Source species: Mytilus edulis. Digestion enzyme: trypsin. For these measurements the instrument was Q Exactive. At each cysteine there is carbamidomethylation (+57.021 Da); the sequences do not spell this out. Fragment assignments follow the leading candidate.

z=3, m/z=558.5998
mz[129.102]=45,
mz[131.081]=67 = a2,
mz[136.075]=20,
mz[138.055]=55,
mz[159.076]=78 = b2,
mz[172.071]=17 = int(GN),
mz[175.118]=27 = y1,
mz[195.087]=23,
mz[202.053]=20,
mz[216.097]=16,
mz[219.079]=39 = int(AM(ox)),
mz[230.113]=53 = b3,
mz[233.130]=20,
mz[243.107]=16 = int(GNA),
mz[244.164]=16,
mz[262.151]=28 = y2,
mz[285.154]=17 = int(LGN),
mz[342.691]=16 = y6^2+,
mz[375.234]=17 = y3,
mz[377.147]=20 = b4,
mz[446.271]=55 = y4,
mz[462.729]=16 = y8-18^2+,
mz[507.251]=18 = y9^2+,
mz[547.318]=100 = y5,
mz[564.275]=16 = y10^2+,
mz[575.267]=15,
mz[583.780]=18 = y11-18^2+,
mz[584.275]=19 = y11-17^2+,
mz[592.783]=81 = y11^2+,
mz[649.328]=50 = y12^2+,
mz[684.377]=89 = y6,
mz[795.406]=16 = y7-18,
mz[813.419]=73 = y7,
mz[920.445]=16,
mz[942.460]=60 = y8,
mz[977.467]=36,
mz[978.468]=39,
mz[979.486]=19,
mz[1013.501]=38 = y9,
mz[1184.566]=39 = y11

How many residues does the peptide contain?
Residue count: 16.

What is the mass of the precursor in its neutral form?
Evaluating 3 × (m/z − 1.00728) gives 1672.778 Da.

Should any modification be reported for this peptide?
Yes. To report: oxidation on M4.

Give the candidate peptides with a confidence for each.
SAAM(ox)LGNAEEHTALSR
ID confidence: firm
Next best: n/a

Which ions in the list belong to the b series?
b2, b3 and b4.

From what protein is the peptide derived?
Sorting nexin-2 (MEDL_19186, A0A8S3R6G4), residues 320 to 335; it is shared, with other genes numbering 1.

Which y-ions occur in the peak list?
y1, y2, y3, y4, y5, y6, y7, y8, y9, y10, y11 and y12.

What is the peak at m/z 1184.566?
That peak, m/z 1184.566, is y11: the last 11 residues (GNAEEHTALSR), charge 1+.